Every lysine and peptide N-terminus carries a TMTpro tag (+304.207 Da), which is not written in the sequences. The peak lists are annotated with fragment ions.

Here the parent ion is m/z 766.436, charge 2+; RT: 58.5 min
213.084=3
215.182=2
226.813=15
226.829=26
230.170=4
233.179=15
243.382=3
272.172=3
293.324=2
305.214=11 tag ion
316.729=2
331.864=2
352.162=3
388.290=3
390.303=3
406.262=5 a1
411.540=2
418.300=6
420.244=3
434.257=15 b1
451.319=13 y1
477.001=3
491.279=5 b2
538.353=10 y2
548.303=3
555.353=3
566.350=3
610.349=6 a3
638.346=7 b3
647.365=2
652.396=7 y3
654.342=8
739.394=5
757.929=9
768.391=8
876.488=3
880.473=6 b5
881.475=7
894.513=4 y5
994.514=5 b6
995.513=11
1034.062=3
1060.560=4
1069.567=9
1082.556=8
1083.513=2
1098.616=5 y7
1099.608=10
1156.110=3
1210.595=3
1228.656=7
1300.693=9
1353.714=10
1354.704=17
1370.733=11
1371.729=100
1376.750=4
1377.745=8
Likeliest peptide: EGFELNSK (confidence 0.99)
Modifications: only the fixed ones
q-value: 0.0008
Protein match: OmpR/PhoB-type domain-containing protein (Bd3743, Q6MH20)
Location: 77-84
Taxon: Bdellovibrio bacteriovorus
Precursor neutral mass: 1530.857 Da

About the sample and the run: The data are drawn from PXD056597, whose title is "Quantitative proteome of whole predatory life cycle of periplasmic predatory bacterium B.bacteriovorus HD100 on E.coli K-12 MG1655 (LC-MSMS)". organism=Bdellovibrio bacteriovorus HD100. Digestion enzyme: trypsin. What were the spectra measured on? Orbitrap Fusion Lumos.